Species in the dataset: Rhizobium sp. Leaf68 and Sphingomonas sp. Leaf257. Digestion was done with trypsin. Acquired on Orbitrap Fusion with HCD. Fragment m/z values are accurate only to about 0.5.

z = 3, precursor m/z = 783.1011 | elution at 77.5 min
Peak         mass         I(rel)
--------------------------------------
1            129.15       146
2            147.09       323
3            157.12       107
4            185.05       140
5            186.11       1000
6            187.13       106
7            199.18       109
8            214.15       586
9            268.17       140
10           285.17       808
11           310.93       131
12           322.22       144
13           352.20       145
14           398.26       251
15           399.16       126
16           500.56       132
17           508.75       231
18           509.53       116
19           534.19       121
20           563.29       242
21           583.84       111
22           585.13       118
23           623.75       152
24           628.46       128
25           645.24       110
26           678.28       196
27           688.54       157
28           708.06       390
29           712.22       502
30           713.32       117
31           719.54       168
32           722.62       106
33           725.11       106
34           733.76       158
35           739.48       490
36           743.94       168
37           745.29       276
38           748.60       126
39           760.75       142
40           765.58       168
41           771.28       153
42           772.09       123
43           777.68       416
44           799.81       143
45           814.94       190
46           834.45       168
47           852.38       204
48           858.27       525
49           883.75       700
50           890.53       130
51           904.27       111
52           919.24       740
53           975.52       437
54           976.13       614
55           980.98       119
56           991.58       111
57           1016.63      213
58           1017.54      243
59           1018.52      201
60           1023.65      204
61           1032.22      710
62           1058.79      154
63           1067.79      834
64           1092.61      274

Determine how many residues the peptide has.
Number of residues: 21.

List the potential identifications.
NVAIIAHVDHGKTTLVDQLFR (confidence 99%)

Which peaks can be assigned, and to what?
{"y1-H2O": 157.12, "a2": 186.11, "b2": 214.15, "b3-NH3": 268.17, "b3": 285.17, "y2": 322.22, "b4": 398.26, "y4": 563.29, "b12^2": 628.46, "y5": 678.28, "y12^2": 708.06, "y19^3": 712.22, "y13^2": 765.58, "y14^2": 814.94, "y15^2": 883.75, "y7": 890.53, "y16^2": 919.24, "y17^2": 975.52, "y8": 991.58, "y18^2": 1032.22, "y19-H2O^2": 1058.79, "y19^2": 1067.79, "y9": 1092.61}

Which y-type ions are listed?
y2, y4, y5, y7, y8, y9, y12, y13, y14, y15, y16, y17, y18 and y19.

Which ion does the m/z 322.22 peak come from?
At m/z 322.22: y2, corresponding to the last 2 residues (FR), charge 1+.

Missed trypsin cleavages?
Count: 1. Location: after K12.

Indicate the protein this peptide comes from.
Large ribosomal subunit assembly factor BipA (typA, A0A147HUT3, Sphingomonas sanguinis), residues 5 to 25; number of other genes with the same peptide: 2.